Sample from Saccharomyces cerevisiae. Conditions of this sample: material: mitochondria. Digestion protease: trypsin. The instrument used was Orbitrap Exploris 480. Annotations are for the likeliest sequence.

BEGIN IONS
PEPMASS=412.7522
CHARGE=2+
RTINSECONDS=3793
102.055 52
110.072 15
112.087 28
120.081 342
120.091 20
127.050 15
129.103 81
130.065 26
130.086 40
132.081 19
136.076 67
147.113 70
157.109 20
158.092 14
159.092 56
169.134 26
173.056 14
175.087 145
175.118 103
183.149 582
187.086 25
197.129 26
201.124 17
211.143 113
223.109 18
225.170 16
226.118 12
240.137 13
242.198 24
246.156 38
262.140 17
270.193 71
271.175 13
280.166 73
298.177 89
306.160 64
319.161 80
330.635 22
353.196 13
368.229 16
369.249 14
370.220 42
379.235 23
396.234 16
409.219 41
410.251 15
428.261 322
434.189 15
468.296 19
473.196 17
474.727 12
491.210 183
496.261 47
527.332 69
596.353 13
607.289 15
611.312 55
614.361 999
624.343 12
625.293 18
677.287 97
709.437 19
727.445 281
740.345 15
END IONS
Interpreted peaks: immonium R-NH3 at 112.09 | y1-H2O+ at 157.11 | y1-NH3+ at 158.09 | VP-CO internal at 169.13 | y1+ at 175.12 | a2+ at 183.15 | VP internal at 197.13 | IS internal at 201.12 | b2+ at 211.14 | b3-H2O+ at 280.17 | b3+ at 298.18 | b4-H2O+ at 379.24 | y4-H2O+ at 410.25 | y4+ at 428.26 | y5+ at 527.33 | y6-H2O+ at 596.35 | y6+ at 614.36 | y7-H2O+ at 709.44 | y7+ at 727.45
Best hit: PISVPVGR
ID confidence: very high, 99%
PTMs: none
Chemical formula: C37H65N11O10
Intensity explained: 58%
Bond coverage: 5 of 7
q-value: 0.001
Neutral mass: 823.490 Da
Termini: one end was not made by the enzyme